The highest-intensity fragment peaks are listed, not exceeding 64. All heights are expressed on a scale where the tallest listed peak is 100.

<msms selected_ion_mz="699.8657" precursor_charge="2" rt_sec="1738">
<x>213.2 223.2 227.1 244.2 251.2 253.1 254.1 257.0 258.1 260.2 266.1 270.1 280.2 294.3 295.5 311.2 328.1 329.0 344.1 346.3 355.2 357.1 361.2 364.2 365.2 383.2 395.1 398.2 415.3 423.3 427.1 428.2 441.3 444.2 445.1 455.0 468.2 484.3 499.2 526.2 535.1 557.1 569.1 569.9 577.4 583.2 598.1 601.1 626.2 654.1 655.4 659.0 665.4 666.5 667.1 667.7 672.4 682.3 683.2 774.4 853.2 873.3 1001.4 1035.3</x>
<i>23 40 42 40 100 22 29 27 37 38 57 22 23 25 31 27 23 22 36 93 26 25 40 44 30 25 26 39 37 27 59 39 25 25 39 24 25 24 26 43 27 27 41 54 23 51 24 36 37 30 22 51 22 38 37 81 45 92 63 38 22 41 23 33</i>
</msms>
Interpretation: LM[+15.9949]HQVGC[+57.0215]PVTIK, probability 99%
Mods: oxidation on M2 and carbamidomethylation on C7 | Monoisotopic mass: 1397.7159 Da | Explained intensity: 15% | Observed mass: 1397.717 Da
Identified fragments:
m/z 260.2: y2
m/z 361.2: y3
m/z 398.2: b3
m/z 526.2: b4
m/z 569.9: y10(2+)
m/z 665.4: b6-17
m/z 682.3: b6
m/z 774.4: y7

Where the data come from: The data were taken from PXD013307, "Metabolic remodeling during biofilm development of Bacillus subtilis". The sample was taken from Bacillus subtilis subsp. subtilis NCIB 3610 = ATCC 6051 = DSM 10. Recorded for this sample: strain: NCIB 3610; material: pellicle biofilm cells; time: 28 h. Protease for the digest: trypsin. Acquired with HCD fragmentation. Fragment tolerance: 0.5 m/z.